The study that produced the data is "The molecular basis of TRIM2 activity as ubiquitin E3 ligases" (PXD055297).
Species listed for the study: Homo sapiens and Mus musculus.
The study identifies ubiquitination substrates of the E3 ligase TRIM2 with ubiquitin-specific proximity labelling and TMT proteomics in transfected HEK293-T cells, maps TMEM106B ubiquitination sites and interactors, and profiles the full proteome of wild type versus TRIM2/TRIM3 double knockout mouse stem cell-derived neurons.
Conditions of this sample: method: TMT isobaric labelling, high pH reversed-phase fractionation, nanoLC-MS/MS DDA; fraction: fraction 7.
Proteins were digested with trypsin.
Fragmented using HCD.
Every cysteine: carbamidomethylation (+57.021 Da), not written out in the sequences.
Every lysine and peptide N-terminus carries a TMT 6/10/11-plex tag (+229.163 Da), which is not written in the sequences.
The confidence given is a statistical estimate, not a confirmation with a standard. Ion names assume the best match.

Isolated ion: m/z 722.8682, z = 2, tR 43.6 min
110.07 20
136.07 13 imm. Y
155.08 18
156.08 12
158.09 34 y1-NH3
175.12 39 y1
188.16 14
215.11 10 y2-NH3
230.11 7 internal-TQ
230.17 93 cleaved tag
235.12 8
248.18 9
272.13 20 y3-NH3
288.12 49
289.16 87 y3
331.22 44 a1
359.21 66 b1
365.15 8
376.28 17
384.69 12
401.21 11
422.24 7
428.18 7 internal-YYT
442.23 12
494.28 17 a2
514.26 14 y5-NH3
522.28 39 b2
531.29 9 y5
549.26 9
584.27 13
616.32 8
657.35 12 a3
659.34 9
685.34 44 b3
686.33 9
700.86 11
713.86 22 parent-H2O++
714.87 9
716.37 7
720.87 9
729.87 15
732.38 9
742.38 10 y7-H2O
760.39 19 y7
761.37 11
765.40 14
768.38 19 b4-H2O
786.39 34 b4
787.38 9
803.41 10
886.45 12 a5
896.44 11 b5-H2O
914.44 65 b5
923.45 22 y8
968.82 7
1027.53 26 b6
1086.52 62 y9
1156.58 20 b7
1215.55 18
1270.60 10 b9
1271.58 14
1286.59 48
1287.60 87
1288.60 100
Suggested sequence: EYYTQLEGGR
Probability correct: 99%
PTMs: only the fixed ones
Chemical formula: C61[13C]4H98N15[15N]O21
Calculated monoisotopic mass: 1443.7197 Da
Intensity explained: 59%
Cleavages seen: 8 of 9
Protein match: Protein ELYS (Ahctf1, Q8CJF7)
Residues: 255-264
Taxon: Mus musculus
Stretches of unproven order: none